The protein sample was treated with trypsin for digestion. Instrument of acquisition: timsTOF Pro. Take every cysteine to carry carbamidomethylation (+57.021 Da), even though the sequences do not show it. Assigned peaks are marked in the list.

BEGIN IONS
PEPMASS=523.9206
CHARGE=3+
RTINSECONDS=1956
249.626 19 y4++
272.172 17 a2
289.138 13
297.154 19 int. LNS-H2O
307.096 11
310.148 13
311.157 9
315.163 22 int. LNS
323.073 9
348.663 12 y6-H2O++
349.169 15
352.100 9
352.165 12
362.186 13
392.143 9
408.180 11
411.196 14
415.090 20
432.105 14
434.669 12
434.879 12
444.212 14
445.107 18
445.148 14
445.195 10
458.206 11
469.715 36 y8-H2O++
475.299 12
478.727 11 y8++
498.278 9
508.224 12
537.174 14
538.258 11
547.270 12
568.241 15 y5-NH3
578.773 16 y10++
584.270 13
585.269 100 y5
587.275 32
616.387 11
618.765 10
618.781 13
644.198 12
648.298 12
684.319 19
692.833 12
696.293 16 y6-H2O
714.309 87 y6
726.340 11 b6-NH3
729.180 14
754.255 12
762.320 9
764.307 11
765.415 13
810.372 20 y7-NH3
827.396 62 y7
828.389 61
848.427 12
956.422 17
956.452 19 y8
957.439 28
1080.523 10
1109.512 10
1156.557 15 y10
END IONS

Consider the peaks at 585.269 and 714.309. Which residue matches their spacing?
The match is glutamate (E): gap 129.040, residue mass 129.043.

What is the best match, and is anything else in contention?
WLNSLELESHADR
Chance of being right: 0.99
Not ruled out: n/a

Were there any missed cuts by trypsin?
Count: 0.

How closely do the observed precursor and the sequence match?
The calculated value is m/z 523.9267, and the resulting error is -11.7 ppm.

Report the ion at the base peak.
The identity of the m/z 585.269 peak is y5: the last 5 residues (SHADR), charge 1+.

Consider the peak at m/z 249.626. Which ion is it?
m/z 249.626 is assigned as y4++, that is, the last 4 residues (HADR), charge 2+.